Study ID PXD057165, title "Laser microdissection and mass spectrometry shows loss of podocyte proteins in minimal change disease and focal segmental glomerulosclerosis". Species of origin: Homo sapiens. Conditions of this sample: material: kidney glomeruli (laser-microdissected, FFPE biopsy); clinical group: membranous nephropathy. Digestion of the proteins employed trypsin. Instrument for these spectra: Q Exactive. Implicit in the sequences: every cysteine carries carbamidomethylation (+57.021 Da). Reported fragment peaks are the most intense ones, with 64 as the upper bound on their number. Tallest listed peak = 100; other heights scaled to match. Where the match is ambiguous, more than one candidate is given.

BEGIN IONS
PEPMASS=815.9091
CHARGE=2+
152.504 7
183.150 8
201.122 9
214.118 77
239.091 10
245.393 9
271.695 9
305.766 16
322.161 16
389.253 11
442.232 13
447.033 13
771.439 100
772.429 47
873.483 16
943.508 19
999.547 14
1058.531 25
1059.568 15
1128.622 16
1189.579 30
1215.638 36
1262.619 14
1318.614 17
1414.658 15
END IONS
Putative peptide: VNVEMDATPGIDLTR [near certain]
Modified residues: none; Theoretical neutral mass: 1629.8032 Da; Explained intensity: 52%; From protein: Keratin, type I cytoskeletal 13 (KRT13, P13646); Location: 258-272; Organism: Homo sapiens; Peptide ends: one end was not made by the enzyme
Labelled peaks:
y3: 389.253
y7: 771.439
y9: 943.508
y10: 1058.531
y11: 1189.579
y12: 1318.614
b2: 214.118
b4: 442.232